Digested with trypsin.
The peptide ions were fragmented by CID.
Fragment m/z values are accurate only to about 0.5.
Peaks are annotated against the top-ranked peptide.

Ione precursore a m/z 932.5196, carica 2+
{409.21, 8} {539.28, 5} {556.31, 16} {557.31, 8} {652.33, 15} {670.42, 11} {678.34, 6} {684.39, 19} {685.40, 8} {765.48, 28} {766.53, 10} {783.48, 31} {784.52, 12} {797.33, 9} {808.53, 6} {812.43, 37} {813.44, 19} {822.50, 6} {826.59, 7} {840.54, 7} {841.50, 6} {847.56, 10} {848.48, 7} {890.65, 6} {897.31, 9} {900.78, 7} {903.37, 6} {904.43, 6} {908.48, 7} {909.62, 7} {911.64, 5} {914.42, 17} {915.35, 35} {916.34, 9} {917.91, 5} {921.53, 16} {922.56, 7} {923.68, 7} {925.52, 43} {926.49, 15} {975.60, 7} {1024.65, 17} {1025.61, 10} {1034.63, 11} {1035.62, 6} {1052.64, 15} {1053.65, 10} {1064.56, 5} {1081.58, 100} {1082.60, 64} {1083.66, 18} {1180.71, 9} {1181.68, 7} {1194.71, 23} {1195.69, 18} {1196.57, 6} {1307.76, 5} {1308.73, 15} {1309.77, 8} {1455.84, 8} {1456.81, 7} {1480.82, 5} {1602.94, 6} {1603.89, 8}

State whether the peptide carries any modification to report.
No, none.

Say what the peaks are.
409.21 -> y3 +FSR, 556.31 -> y4 +F, 684.39 -> y5 +Q, 812.43 -> y6 +Q, 925.52 -> y7 +L, 1024.65 -> y8 +V, 1081.58 -> y9 +G, 1194.71 -> y10 +I, 1307.76 -> y11 +L, 847.56 -> y15(2+), 557.31 -> b6, 670.42 -> b7 +L, 783.48 -> b8 +I, 840.54 -> b9 +G, 1052.64 -> b11 +VL, 1180.71 -> b12 +Q, 1308.73 -> b13 +Q, 1455.84 -> b14 +F, 1602.94 -> b15 +F, 908.48 -> y7-NH3, 1064.56 -> y9-NH3, 652.33 -> b7-H2O, 765.48 -> b8-H2O, 822.50 -> b9-H2O, 921.53 -> b10-H2O, 1034.63 -> b11-H2O, 911.64 -> a10, 685.40 -> y5+i, 766.53 -> b8-H2O+i, 784.52 -> b8+i, 813.44 -> y6+i, 926.49 -> y7+i, 1025.61 -> y8+i, 1035.62 -> b11-H2O+i, 1053.65 -> b11+i, 1082.60 -> y9+i, 1181.68 -> b12+i, 1195.69 -> y10+i, 1309.77 -> b13+i, 1456.81 -> b14+i, 1603.89 -> b15+i

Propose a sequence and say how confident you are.
GLTLGDLIGVLQQFFSR (confidence 99%)

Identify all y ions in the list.
y3, y4, y5, y6, y7, y8, y9, y10, y11 and y15.

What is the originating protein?
phenylalanine--tRNA ligase (CHLRE_09g389430v5, A8J168), residues 383 to 399.

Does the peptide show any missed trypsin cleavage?
Missed sites: 0.

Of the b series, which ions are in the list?
b6, b7, b8, b9, b11, b12, b13, b14 and b15.